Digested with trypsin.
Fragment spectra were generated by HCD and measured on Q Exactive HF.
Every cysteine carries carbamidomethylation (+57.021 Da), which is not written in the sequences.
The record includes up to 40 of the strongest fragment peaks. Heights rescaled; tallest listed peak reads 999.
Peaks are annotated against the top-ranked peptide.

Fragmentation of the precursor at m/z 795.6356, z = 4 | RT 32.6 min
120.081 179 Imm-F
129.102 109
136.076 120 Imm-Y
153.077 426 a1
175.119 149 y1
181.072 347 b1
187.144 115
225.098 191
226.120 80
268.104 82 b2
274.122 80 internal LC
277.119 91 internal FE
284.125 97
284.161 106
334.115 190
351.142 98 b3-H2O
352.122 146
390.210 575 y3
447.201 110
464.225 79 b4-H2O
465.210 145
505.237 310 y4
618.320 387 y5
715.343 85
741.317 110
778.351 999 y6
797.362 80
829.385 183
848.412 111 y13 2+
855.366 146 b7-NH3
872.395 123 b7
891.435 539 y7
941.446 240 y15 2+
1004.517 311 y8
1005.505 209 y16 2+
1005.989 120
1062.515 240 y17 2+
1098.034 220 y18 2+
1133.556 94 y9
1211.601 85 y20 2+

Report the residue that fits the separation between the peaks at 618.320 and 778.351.
Between the peaks lies a gap of 160.031, matching cysteine (C) with carbamidomethylation, for which the residue mass is 160.031.

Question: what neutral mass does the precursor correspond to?
It is 3178.513 Da, since (m/z − 1.00728) × 4 gives that value.

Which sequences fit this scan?
[+43.0058]-HSTIFENLANKADRDQYELLCLDNTR - highly likely, 85%

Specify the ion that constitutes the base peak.
m/z 778.351 is identified as y6, representing the last 6 residues (CLDNTR), charge 1+.

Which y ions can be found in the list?
y1, y3, y4, y5, y6, y7, y8, y9, y13, y15, y16, y17, y18 and y20.

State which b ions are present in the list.
b1, b2 and b7.